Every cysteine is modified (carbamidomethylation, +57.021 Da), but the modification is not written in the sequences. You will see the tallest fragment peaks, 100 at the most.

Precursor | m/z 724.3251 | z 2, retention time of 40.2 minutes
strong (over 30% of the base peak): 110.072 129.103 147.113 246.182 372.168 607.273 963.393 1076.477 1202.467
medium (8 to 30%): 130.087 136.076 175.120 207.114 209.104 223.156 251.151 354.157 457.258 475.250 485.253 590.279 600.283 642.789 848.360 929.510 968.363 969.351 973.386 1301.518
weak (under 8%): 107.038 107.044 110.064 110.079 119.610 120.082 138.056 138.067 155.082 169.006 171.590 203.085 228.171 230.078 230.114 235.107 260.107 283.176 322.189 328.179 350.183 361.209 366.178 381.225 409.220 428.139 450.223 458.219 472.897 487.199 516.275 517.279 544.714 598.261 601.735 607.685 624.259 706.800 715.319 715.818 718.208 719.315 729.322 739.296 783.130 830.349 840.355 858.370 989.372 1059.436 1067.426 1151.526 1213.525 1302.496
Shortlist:
- YAHLDEEDNDVK 99%
Molecular formula: C61H90N16O25; Error: +6.5 ppm; Backbone bonds with an ion: 11 of 11; From protein: Fascin (NEMVEDRAFT_v1g182068, A7RUD3); Location: 141-152; Protein's organism: Nematostella vectensis; Precursor neutral mass: 1446.636 Da; Order not shown by the fragments: none
Peak identities:
  110.072 imm H
  129.103 y1-H2O
  130.087 y1-NH3
  136.076 imm Y
  147.113 y1
  207.114 a2
  209.104 int. AH
  223.156 int. HL-CO
  228.171 y2-H2O
  230.078 int. DN
  235.107 b2
  246.182 y2
  251.151 int. HL
  322.189 int. AHL
  354.157 b3-H2O
  361.209 y3
  366.178 int. HLD
  372.168 b3
  457.258 a4
  458.219 y4-NH3
  475.250 y4
  485.253 b4
  487.199 b8 2+
  590.279 y5
  598.261 y10-H2O 2+
  600.283 b5
  601.735 b10 2+
  607.273 y10 2+
  642.789 y11 2+
  715.319 p-H2O 2+
  715.818 p-NH3 2+
  719.315 y6
  729.322 b6
  830.349 y7-H2O
  840.355 b7-H2O
  848.360 y7
  858.370 b7
  963.393 y8
  973.386 b8
  1059.436 y9-NH3
  1076.477 y9
  1202.467 b10
  1213.525 y10
  1301.518 b11

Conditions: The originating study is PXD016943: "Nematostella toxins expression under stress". The sample comes from Nematostella vectensis. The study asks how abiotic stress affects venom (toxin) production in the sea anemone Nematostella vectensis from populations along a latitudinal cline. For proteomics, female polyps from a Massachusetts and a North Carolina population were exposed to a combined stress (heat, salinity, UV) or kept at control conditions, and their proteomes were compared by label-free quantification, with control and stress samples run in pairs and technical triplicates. Sample conditions: material: whole polyps (3 females pooled); strain: North Carolina population; treatment: control (20 °C, normal conditions). Enzyme: trypsin. Instrument: Q Exactive, HCD.